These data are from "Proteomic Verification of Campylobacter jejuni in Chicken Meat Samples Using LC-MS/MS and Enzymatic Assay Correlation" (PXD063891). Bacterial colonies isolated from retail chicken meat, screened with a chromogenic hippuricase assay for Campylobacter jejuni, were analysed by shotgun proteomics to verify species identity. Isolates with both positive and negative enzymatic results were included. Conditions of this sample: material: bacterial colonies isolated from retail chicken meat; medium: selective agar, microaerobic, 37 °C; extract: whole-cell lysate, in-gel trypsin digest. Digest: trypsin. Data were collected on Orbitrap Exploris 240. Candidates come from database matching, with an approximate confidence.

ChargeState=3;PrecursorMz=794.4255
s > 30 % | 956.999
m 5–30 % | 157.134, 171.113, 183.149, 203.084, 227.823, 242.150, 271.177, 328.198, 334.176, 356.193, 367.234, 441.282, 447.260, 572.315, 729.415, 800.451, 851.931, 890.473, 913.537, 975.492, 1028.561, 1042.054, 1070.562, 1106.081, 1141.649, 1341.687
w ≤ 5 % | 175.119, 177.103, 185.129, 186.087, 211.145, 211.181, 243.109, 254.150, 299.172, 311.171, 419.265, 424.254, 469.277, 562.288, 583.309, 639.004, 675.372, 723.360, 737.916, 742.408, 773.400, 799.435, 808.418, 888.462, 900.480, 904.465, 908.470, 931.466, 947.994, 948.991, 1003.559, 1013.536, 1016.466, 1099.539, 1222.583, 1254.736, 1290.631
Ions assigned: 175.119 = y1, 572.315 = y6, 931.466 = y9, 723.360 = y14(2+), 808.418 = y16(2+), 851.931 = y17(2+), 908.470 = y18(2+), 956.999 = y19(2+), 1013.536 = y20(2+), 1042.054 = y21(2+), 1070.562 = y22(2+), 1106.081 = y23(2+), 171.113 = b2, 242.150 = b3, 299.172 = b4, 356.193 = b5, 469.277 = b6, 948.991 = b20(2+), 947.994 = y19-H2O(2+), 271.177 = a4, 328.198 = a5, 441.282 = a6, 157.134 = int. IA-CO, 183.149 = int. LP-CO, 185.129 = int. IA, 186.087 = int. AGG, 211.145 = int. LP, 254.150 = int. VGP, 311.171 = int. VGPG
Best candidate: GIAGGLPLSAVTGRAEIMDSVGPGR, probability 99%
Modifications: none | Elemental formula: C101H173N31O33S | Precursor error: +0.6 ppm | Share of listed intensity explained: 60% | Bonds covered: 13 of 24 | Measured neutral mass: 2380.255 Da